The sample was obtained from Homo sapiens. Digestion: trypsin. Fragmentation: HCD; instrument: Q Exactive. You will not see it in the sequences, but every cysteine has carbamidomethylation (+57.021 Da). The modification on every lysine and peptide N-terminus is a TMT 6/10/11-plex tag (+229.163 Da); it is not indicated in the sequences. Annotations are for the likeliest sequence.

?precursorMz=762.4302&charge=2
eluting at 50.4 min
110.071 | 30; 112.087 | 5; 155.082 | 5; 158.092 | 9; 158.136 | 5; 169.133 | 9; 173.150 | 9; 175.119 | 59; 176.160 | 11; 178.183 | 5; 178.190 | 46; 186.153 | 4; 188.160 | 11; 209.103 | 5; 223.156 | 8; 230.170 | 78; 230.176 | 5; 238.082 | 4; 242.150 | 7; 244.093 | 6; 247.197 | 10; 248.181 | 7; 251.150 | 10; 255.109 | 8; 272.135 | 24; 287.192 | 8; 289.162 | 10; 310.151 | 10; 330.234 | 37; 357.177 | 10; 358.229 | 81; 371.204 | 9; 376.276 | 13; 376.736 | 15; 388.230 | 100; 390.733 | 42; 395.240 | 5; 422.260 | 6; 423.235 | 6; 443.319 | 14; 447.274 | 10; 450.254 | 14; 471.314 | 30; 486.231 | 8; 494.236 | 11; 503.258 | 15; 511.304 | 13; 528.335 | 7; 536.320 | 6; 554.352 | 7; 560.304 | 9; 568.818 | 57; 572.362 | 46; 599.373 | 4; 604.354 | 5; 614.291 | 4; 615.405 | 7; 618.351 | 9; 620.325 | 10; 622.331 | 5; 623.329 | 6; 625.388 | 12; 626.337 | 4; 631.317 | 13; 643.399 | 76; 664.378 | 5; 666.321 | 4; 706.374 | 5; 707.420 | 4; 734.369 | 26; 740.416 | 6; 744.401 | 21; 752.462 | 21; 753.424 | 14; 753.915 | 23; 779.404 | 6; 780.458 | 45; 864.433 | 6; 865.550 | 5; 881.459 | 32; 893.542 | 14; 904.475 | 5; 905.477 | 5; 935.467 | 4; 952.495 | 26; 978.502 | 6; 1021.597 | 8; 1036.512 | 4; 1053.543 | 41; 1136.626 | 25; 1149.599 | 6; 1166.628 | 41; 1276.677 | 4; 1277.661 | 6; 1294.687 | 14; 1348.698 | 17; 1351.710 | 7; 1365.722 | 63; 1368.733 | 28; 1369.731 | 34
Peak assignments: 110.071 = imm(H), 112.087 = imm(R-NH3), 158.092 = y1-NH3, 175.119 = y1, 209.103 = int AH, 223.156 = int HL-CO, 230.170 = cleaved tag, 242.150 = int LQ, 244.093 = int QD, 251.150 = int HL, 272.135 = y2-NH3, 289.162 = y2, 310.151 = int TAH, 330.234 = a1, 357.177 = int LQD, 358.229 = b1, 371.204 = y3-NH3, 388.230 = y3, 390.733 = b5++, 423.235 = int LTAH, 443.319 = a2, 447.274 = b6++, 471.314 = b2, 486.231 = y4-NH3, 494.236 = int HLQD, 503.258 = y4, 511.304 = b7++, 554.352 = b3-H2O, 560.304 = b8-NH3++, 568.818 = b8++, 572.362 = b3, 614.291 = y5-NH3, 615.405 = a4, 618.351 = b9++, 625.388 = b4-H2O, 631.317 = y5, 643.399 = b4, 744.401 = y6, 752.462 = a5, 753.424 = precursor-H2O++, 753.915 = precursor-NH3++, 780.458 = b5, 864.433 = y7-NH3, 865.550 = a6, 881.459 = y7, 893.542 = b6, 935.467 = y8-NH3, 952.495 = y8, 1021.597 = b7, 1036.512 = y9-NH3, 1053.543 = y9, 1136.626 = b8, 1149.599 = y10-NH3, 1166.628 = y10
Matches: {"QLTAHLQDVNR": "confident"}
Chemical formula: C62[13C]4H111N20[15N]O20
Calculated mass: 1522.8419 Da
Bond coverage: 10 of 10
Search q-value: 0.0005
Protein: Dynactin subunit 1 (DCTN1, Q14203)
Precursor neutral mass: 1522.846 Da
Stretches of unproven order: none